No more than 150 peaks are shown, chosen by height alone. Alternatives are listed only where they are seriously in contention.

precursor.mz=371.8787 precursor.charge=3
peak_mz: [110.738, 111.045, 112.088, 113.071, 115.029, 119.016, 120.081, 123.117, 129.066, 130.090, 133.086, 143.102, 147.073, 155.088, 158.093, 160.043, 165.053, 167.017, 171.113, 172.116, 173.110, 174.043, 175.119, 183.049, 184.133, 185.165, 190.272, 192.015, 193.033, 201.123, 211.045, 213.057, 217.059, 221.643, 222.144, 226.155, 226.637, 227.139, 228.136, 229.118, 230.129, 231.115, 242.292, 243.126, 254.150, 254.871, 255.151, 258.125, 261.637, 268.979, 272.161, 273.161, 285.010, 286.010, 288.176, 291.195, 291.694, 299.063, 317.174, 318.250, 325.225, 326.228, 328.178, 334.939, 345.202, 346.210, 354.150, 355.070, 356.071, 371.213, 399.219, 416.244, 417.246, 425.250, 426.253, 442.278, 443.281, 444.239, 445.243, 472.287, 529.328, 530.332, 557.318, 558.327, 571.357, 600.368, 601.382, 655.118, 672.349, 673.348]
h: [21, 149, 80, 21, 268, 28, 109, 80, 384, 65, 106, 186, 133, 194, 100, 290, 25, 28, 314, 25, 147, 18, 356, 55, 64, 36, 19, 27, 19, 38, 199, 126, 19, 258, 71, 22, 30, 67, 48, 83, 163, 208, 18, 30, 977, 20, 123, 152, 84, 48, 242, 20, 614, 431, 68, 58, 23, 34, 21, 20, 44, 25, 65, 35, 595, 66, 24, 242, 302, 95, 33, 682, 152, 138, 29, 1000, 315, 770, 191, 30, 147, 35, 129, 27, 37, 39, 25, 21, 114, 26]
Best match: RMGVIDPGLR
Match confidence: 90%
Modified residues: none
Chemical formula: C47H84N16O13S
Intensity explained: 35%
Cleavages seen: 4 of 9
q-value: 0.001
Observed mass: 1112.614 Da
Order not shown by the fragments: R1-V4, P7-L9
Fragment matches:
y1	175.119
y4	442.278
y4++	221.643
b4	444.239
b5	557.318
b6	672.349
y1-NH3	158.093
y4-NH3	425.250
a3	317.174
a4	416.244
a5	529.328
imm R-NH3	112.088
y4++ 13C	222.144
a4 13C	417.246
y4-NH3 13C	426.253
y4 13C	443.281
b4 13C	445.243
a5 13C	530.332
b5 13C	558.327
b6 13C	673.348

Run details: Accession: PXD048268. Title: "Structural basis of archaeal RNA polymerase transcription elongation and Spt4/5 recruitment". In terms of species, the sample is from Pyrococcus furiosus. The sample: material: His-tag affinity eluate from cell lysate; genotype: His-tagged rpoD (RNA polymerase subunit D); treatment: pulldown bait: His-tagged RNA polymerase; time: 12 hours growth; medium: half-strength SME with yeast extract, peptone, pyruvate; setting: 95 °C, anaerobic. Peptides were generated by digestion with trypsin. Measurements were performed with Q Exactive HF as the instrument.